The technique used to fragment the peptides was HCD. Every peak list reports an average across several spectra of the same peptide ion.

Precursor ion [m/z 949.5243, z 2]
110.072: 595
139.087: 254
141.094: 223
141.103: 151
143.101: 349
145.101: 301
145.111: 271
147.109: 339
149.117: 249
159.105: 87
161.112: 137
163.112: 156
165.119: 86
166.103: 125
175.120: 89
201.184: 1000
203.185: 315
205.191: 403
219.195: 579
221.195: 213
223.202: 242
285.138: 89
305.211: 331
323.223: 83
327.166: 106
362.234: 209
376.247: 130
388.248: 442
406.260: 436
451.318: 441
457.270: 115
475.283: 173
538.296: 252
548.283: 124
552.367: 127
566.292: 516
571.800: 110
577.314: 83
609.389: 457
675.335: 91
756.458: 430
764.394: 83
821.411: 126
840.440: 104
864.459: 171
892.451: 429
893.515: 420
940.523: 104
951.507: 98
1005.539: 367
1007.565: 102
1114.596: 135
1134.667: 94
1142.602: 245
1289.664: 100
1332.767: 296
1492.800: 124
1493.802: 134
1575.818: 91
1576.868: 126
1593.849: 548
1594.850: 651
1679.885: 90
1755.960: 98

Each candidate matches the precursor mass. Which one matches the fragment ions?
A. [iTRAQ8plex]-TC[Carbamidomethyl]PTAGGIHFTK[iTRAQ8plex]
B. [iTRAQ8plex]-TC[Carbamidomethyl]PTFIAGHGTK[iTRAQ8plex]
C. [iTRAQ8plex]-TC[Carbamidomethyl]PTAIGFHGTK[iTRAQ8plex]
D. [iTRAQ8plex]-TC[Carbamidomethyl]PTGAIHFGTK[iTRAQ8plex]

D, i.e. [iTRAQ8plex]-TC[Carbamidomethyl]PTGAIHFGTK[iTRAQ8plex]. Series b and y, matched ions: 9 for A, 10 for B, 12 for C and 17 for D.

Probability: 0.99
Interpreted peaks:
- Imm-H, 110.072
- whole tag, 305.211
- int. PTGA, 327.166
- b1, 406.260
- y1, 451.318
- a2, 538.296
- b2-18, 548.283
- y2, 552.367
- b2, 566.292
- b8^2, 571.800
- int. PTGAIH, 577.314
- y3, 609.389
- y4, 756.458
- b4, 764.394
- b5, 821.411
- a6, 864.459
- b6, 892.451
- y5, 893.515
- parent-18^2, 940.523
- b7, 1005.539
- a8, 1114.596
- y8, 1134.667
- b8, 1142.602
- b9, 1289.664
- y10, 1332.767
- y11, 1492.800
- y11 13C, 1493.802